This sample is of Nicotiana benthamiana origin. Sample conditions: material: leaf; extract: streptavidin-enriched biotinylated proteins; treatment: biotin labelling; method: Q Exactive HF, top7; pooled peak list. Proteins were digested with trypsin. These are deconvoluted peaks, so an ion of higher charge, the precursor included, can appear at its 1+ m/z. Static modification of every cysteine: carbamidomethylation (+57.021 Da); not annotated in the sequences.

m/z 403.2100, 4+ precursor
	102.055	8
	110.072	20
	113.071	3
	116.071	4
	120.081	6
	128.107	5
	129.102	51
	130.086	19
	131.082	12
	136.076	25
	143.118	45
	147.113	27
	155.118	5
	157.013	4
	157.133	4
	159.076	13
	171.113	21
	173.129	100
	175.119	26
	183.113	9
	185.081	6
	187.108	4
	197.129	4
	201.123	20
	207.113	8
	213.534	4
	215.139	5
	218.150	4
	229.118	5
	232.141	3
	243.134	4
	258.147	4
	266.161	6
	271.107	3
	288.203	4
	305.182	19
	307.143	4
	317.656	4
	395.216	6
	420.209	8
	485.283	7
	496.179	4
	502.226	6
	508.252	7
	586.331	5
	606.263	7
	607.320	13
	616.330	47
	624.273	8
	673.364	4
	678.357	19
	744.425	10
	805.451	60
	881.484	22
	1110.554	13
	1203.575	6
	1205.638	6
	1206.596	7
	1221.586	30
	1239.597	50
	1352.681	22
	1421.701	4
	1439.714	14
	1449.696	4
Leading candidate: VASIEN[Deamidated]NHKPVDSAK (0.50); alternatively VASIENN[Deamidated]HKPVDSAK (0.45)
Localization is not certain.
Labelled peaks (first sequence): 147.113: y1+ | 218.150: y2+ | 305.182: y3+ | 420.209: y4+ | 616.330: y6+ | 744.425: y7+ | 881.484: y8+ | 1110.554: y10+ | 1239.597: y11+ | 1352.681: y12+ | 1439.714: y13+ | 171.113: b2+ | 258.147: b3+ | 129.102: y1-H2O+ | 130.086: y1-NH3+ | 201.123: y2-NH3+ | 1221.586: y11-H2O+ | 1421.701: y13-H2O+ | 143.118: a2+ | 131.082: AS-CO internal | 159.076: AS internal | 197.129: PV internal | 215.139: IE-CO internal | 243.134: IE internal | 266.161: HK internal | 496.179: EN[Deamidated]NH internal | 102.055: imm(E) | 110.072: imm(H)